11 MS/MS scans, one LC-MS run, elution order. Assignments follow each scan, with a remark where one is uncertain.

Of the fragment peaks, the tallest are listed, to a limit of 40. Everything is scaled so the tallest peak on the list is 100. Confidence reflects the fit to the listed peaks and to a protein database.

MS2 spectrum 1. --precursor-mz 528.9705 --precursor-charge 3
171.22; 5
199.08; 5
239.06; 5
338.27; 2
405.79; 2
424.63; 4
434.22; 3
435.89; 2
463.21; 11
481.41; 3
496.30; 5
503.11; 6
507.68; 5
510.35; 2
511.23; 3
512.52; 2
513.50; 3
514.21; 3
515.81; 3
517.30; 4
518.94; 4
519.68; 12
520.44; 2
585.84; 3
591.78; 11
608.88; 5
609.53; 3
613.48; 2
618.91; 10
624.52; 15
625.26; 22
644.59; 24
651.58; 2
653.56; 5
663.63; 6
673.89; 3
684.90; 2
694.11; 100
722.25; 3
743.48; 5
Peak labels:
y4	517.30
y8++	515.81
y10++ +AD	608.88
y11++ +A	644.59
y12++ +V	694.11
y12+++	463.21
y13++ +V	743.48
b2 +VV	199.08
a2	171.22
Ranked matches: {"VVVAADK(+57.02)AKEQELK": 0.30, "VVVAADKAK(+57.02)EQELK": 0.25, "VVVAADKAKE(+57.02)QELK": 0.15, "something unlisted": 0.30}

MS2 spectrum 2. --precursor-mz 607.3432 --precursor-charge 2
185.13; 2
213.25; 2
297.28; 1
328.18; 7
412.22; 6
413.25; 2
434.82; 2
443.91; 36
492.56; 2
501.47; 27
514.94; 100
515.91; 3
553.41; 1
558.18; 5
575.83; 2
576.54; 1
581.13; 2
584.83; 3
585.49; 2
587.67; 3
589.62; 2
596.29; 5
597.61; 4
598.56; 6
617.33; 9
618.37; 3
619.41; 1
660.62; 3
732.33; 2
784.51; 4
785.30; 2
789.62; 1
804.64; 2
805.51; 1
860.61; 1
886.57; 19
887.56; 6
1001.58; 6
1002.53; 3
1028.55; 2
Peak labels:
y6	660.62
y8 +PE	886.57
y8++	443.91
y9 +D	1001.58
y9++	501.47
y10++ +L	558.18
b3 +VLD	328.18
y8-H2O++	434.82
a2	185.13
parent-H2O++	598.56
y8 13C	887.56
y9 13C	1002.53
Ranked matches: {"VLDPEGK(+57.02)GTIK": 0.55, "VLDPE(+57.02)GKGTIK": 0.10, "something unlisted": 0.35}

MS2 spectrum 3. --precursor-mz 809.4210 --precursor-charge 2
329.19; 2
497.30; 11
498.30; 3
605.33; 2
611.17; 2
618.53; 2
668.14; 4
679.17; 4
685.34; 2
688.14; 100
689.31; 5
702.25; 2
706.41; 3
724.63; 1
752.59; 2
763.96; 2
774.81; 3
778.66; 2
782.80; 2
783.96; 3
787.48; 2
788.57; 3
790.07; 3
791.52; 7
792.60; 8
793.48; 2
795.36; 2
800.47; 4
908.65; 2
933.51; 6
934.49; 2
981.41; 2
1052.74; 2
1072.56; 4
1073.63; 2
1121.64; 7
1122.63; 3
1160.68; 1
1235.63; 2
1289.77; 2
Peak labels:
y3 +GPR	329.19
y12	1052.74
y16++	688.14
y9-NH3	792.60
parent-H2O++	800.47
y9-NH3 13C	793.48
Ranked matches: {"(+57.02)-GEPGPAGSVGPVGAVGPR": 0.30, "GE(+57.02)PGPAGSVGPVGAVGPR": 0.05, "something unlisted": 0.65}

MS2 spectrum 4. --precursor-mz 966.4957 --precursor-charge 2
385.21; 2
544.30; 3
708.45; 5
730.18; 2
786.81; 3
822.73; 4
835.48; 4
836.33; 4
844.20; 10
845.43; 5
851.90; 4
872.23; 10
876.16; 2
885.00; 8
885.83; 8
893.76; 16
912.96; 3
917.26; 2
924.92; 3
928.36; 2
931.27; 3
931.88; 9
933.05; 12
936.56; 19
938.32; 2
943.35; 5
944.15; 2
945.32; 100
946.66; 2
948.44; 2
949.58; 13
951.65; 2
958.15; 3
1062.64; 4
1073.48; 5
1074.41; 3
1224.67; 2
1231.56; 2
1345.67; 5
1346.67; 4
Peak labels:
y5	544.30
y11	1224.67
b3 +LRD	385.21
b5 +WH	708.45
b8 +HEV	1073.48
b10 +SA	1231.56
b14++	844.20
b15++ +V	893.76
b8 13C	1074.41
Ranked matches: {"LRDWHHEVSAR(+0.98)ALNVQ": 0.85, "something unlisted": 0.15}
Chemical formula: C84H130N28O25

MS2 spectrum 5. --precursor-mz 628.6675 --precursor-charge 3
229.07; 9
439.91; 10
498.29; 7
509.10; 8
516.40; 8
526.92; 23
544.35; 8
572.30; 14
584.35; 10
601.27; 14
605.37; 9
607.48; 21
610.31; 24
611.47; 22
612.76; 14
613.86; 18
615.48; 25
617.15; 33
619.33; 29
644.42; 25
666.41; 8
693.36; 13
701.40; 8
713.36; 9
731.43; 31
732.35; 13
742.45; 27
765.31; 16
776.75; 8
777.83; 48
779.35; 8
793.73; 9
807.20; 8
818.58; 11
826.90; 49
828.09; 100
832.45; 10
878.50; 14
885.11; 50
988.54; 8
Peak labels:
y6	644.42
y7 +S	731.43
y8 +F	878.50
y8++	439.91
y10++ +SS	526.92
y11++ +D	584.35
y14++ +LTF	765.31
y16++ +LK	885.11
b7	832.45
b14++	776.75
y7-H2O	713.36
b9-H2O	988.54
y7 13C	732.35
Ranked matches: {"(+57.02)-GLKLTFDSSFSPNTGKK": 0.30, "GLK(+57.02)LTFDSSFSPNTGKK": 0.30, "GLKLTFD(+57.02)SSFSPNTGKK": 0.20, "something unlisted": 0.20}

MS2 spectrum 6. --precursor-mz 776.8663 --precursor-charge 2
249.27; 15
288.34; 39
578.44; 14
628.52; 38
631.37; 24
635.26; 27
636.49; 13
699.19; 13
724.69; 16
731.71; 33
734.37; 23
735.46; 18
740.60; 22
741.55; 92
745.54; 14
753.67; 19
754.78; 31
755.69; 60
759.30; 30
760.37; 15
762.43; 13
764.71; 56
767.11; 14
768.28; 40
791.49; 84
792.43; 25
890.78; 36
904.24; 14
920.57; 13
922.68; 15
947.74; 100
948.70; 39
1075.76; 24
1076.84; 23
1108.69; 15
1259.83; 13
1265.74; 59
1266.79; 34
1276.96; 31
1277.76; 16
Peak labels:
y2 +IR	288.34
y5 +TLE	631.37
y6 +C(+57.02)	791.49
y7 +V	890.78
y8 +G	947.74
y9 +Q	1075.76
b7	762.43
b8 +C(+57.02)	922.68
b11 +TLE	1265.74
b7-NH3	745.54
a5	578.44
a10	1108.69
parent-H2O++	768.28
y6 13C	792.43
y8 13C	948.70
b11 13C	1266.79
Ranked matches: {"M(+15.99)FS(-18.01)NQGVC(+57.02)TLEIR": 0.80, "something unlisted": 0.20}

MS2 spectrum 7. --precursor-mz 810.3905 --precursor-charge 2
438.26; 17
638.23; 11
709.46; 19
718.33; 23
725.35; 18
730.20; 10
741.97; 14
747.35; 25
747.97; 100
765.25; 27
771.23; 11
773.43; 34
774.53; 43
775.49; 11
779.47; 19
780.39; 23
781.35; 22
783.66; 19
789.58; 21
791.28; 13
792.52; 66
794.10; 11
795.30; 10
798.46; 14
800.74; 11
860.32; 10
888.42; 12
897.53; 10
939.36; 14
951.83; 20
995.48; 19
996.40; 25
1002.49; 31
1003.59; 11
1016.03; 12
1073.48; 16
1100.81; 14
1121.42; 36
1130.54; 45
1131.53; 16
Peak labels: none
Ranked matches: unassigned

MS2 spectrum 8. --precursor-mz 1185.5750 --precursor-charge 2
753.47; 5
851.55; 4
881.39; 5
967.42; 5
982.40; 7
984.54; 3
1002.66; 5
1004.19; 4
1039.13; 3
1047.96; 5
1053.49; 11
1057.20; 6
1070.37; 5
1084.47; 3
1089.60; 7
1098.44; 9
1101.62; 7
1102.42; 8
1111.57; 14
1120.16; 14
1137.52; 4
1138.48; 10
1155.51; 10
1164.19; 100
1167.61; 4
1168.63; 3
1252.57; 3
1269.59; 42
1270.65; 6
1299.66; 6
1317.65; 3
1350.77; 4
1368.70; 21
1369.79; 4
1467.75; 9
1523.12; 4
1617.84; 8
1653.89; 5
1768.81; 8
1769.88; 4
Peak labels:
y6	753.47
y7 +Q	881.39
y8 +T	982.40
y9 +A	1053.49
y11 +SE	1269.59
y12 +V	1368.70
y13 +V	1467.75
y15 +GE	1653.89
y16 +D	1768.81
b9	1002.66
b10 +V	1101.62
b12 +SE	1317.65
b15 +ATQ	1617.84
b20++	1120.16
y11-NH3	1252.57
y12-H2O	1350.77
b9-H2O	984.54
b10-NH3	1084.47
b12-H2O	1299.66
y11 13C	1270.65
y12 13C	1369.79
y16 13C	1769.88
Ranked matches: {"TIETR(+0.98)DGEVVSEATQQQHEVL": 0.90}
Chemical formula: C98H160N28O40; Protein: Desmin (Des, P31001)

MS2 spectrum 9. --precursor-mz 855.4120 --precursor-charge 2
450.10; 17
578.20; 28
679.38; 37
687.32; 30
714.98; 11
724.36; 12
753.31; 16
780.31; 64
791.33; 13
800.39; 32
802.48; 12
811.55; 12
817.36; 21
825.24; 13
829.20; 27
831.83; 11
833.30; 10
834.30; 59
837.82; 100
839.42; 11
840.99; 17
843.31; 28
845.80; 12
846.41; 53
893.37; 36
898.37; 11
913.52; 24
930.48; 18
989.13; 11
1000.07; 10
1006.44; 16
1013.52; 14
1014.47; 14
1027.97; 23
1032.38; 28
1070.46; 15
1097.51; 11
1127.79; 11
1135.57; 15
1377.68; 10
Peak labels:
y3 +C(+57.02)DR	450.10
y4 +Q	578.20
y5 +T	679.38
y6 +T	780.31
y7 +L	893.37
y8 +L	1006.44
y9 +E	1135.57
y11 +LE	1377.68
b6	817.36
b7 +L	930.48
b5-NH3	687.32
b6-NH3	800.39
b7-NH3	913.52
b8-H2O	1013.52
b8-NH3	1014.47
parent-H2O++	846.41
Ranked matches: {"(+57.02)-QFLEELLTTQC(+57.02)DR": 0.50, "QFLE(+57.02)ELLTTQC(+57.02)DR": 0.20, "something unlisted": 0.30}

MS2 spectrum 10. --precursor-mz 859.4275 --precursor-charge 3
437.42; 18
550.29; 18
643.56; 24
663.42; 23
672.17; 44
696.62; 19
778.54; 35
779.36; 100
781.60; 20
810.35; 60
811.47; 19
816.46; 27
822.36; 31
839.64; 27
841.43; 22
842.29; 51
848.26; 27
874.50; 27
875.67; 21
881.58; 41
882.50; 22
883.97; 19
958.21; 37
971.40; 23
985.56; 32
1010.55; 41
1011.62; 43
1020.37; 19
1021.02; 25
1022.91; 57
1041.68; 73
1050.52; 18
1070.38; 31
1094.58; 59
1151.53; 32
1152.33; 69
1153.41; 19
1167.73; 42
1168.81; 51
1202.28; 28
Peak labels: none
Ranked matches: no peptide assigned

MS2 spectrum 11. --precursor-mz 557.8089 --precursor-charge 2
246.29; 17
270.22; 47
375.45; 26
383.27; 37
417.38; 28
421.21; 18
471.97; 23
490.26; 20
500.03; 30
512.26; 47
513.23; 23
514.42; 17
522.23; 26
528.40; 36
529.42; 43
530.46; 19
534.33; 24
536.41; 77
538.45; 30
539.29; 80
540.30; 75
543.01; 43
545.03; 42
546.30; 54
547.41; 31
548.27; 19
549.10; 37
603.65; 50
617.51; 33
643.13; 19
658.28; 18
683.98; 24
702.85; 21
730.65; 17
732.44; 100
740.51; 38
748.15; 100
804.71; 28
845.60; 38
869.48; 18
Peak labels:
y2 +AR	246.29
y3 +E	375.45
y5 +DL	603.65
y6 +E	732.44
y7 +I	845.60
b2 +(+43.01)-LL	270.22
b3 +I	383.27
b4 +E	512.26
b6 +DL	740.51
b7 +E	869.48
parent-H2O++	549.10
Ranked matches: {"(+43.01)-LLIEDLEAR": 0.85, "something unlisted": 0.15}
Chemical formula: C48H83N13O17; Protein: NADH dehydrogenase [ubiquinone] 1 alpha subcomplex subunit 13 (Ndufa13, Q9ERS2)

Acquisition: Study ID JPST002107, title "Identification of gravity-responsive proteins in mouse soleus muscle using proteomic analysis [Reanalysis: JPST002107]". organism=Mus musculus. Experimental condition: strain: C57BL/6J; material: soleus muscle; treatment: hypergravity. Proteolysis was carried out with trypsin. Instrument for these spectra: LTQ Orbitrap Elite. The fragment scans are low resolution (about ±0.5 m/z).